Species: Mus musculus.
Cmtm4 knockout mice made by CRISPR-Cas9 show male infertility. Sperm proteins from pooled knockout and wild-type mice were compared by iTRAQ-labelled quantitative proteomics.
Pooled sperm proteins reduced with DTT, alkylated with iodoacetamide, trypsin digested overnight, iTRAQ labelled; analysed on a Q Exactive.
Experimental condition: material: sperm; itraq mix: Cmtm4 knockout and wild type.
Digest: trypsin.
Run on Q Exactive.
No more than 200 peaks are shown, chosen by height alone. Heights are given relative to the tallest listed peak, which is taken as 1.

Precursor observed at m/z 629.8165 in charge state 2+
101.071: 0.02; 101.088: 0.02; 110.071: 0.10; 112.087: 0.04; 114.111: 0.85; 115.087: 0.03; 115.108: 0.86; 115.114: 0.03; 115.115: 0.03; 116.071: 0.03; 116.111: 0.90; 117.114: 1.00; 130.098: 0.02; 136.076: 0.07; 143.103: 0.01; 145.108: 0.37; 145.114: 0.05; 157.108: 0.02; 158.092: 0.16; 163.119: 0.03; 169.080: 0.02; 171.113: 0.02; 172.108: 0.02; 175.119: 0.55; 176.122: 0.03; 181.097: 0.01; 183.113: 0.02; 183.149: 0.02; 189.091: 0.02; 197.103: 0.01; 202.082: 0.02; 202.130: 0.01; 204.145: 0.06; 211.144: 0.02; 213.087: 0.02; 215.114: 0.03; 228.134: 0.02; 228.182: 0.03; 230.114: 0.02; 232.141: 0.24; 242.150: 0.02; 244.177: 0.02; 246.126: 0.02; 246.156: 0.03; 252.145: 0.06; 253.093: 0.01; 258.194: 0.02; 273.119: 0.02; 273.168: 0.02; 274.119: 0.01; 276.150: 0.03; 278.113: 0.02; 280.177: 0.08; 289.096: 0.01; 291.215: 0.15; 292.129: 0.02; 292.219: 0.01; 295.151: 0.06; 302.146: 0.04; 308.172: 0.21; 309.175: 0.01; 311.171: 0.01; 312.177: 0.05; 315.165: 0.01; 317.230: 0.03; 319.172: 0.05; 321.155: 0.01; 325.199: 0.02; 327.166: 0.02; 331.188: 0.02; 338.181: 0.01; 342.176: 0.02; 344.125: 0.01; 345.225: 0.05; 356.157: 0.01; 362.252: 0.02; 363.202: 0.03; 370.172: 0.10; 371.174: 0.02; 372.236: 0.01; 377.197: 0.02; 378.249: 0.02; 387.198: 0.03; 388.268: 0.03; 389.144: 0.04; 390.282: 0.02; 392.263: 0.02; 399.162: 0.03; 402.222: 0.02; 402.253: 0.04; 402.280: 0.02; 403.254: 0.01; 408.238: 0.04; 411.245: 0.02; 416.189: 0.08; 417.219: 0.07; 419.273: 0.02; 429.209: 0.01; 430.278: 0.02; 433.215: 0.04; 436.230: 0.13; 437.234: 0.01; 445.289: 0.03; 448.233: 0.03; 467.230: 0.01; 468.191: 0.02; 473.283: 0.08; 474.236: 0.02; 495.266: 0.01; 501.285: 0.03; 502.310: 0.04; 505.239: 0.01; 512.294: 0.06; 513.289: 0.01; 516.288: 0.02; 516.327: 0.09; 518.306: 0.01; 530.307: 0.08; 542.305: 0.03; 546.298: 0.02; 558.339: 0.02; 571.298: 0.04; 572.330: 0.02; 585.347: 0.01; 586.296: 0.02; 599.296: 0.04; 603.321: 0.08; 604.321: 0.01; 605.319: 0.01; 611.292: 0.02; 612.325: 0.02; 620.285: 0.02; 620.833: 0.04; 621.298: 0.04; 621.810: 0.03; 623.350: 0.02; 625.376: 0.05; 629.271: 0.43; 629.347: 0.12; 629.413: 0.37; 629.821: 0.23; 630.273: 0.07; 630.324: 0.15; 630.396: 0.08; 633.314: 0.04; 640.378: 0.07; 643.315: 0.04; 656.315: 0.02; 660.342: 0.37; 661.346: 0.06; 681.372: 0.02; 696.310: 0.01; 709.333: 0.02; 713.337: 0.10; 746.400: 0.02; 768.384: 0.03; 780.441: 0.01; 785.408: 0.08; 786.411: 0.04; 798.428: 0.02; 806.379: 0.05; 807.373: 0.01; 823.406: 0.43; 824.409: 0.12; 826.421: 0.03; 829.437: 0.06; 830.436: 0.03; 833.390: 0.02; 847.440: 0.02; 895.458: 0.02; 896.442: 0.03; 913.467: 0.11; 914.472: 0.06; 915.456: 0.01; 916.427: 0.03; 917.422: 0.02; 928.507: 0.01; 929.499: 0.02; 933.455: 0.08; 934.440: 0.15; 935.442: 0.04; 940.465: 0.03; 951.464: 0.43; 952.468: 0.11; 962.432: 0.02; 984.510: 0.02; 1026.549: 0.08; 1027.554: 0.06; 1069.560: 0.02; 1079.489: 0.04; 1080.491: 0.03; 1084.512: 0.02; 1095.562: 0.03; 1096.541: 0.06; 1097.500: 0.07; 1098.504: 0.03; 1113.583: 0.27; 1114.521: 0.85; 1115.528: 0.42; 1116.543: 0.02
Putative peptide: [iTRAQ4plex]-YQYGGLNSGR, very high, 99%
PTMs: an iTRAQ 4-plex tag on the N-terminus
Theoretical neutral mass: 1257.6224 Da
Intensity explained: 57%
Backbone bonds with an ion: 9 of 9
Protein: Serine/threonine-protein phosphatase PP1-beta catalytic subunit (Ppp1cb, P62141)
Protein's organism: Mus musculus
Order not fixed by the main ion series: none
Peaks accounted for:
y1	175.119
y2	232.141
y3	319.172
y4	433.215
y5	546.298
y6	603.321
y7	660.342
y8	823.406
y9	951.464
b1	308.172
b2	436.230
b3	599.296
b4	656.315
b5	713.337
b6	826.421
b7	940.465
b9	1084.512
y1-H2O	157.108
y1-NH3	158.092
y2-NH3	215.114
y3-NH3	302.146
y4-NH3	416.189
y6-NH3	586.296
y7-NH3	643.315
y8-NH3	806.379
y9-H2O	933.455
y9-NH3	934.440
y9-H2O++	467.230
b5-NH3	696.310
a1	280.177
a2	408.238
a3	571.298
a6	798.428
prec++	629.821
internal GL	171.113
internal NS	202.082
internal LN	228.134
internal YGG	278.113
internal QY	292.129
internal LNS	315.165
internal GGLN	342.176
immonium Q	101.071
immonium R-NH3	112.087
immonium Y	136.076
whole tag	145.108
reporter ion	114.111
reporter ion	115.108
reporter ion	115.114
reporter ion	115.115
reporter ion	116.111
reporter ion	117.114
y1 isotope	176.122
b1 isotope	309.175
b2 isotope	437.234
y6 isotope	604.321
prec++ isotope	630.324
y7 isotope	661.346
y8 isotope	824.409
y9-NH3 isotope	935.442
y9 isotope	952.468